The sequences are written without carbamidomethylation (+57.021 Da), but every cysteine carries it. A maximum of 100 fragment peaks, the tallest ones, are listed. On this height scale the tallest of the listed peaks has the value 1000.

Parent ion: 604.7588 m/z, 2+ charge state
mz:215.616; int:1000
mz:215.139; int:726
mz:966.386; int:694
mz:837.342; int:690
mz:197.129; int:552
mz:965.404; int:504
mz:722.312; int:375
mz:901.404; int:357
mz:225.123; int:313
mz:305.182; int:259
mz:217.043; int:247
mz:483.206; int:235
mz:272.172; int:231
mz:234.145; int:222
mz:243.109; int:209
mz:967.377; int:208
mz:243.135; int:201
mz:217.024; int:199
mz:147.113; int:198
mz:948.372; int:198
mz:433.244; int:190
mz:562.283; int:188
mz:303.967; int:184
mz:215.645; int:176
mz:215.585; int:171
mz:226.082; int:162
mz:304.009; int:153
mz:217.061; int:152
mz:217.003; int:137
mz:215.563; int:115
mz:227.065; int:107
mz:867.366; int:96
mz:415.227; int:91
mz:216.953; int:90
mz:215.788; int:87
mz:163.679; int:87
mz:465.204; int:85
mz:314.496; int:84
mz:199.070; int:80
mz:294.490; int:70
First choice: ELEDCEQASK, 0.99
Share of listed intensity explained: 43%
Bond coverage: 8 of 9
Source protein: Endoplasmic reticulum oxidoreductase 1 beta (ERO1B, A0AAA9S6N7)
Observed mass: 1207.503 Da
Fragment ions: 147.113 (y1); 215.139 (a2); 225.123 (b2-H2O); 234.145 (y2); 243.135 (b2); 305.182 (y3); 415.227 (y4-H2O); 433.244 (y4); 562.283 (y5); 722.312 (y6); 837.342 (y7); 948.372 (y8-H2O); 966.386 (y8)

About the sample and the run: Taxon: Bos taurus. Experimental condition: material: testes parenchyma. Enzyme: trypsin. Peptides were fragmented with HCD and the spectra were recorded on Q Exactive.